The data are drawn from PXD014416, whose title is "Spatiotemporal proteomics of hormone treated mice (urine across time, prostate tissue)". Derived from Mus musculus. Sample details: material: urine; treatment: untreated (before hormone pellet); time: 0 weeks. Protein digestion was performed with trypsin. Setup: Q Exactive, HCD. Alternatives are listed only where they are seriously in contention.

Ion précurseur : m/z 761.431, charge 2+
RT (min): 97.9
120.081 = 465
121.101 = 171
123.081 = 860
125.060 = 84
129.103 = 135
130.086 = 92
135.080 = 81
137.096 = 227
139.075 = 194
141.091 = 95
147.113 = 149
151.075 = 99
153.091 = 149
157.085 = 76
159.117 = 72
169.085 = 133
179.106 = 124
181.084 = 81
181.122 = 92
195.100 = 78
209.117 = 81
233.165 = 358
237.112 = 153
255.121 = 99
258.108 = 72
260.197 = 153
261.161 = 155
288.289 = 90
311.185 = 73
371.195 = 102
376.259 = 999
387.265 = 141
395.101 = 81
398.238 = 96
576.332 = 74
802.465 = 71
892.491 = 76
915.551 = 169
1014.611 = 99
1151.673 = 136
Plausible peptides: {"EQIHVLENSLVLK": "99%"}
Mods: none; Intensity explained: 17%; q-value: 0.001; Cleavage: one end was not made by the enzyme
Marked peaks: 147.113: y1; 260.197: y2; 802.465: y7; 915.551: y8; 1014.611: y9; 1151.673: y10; 258.108: b2; 371.195: b3; 129.103: y1-H2O; 130.086: y1-NH3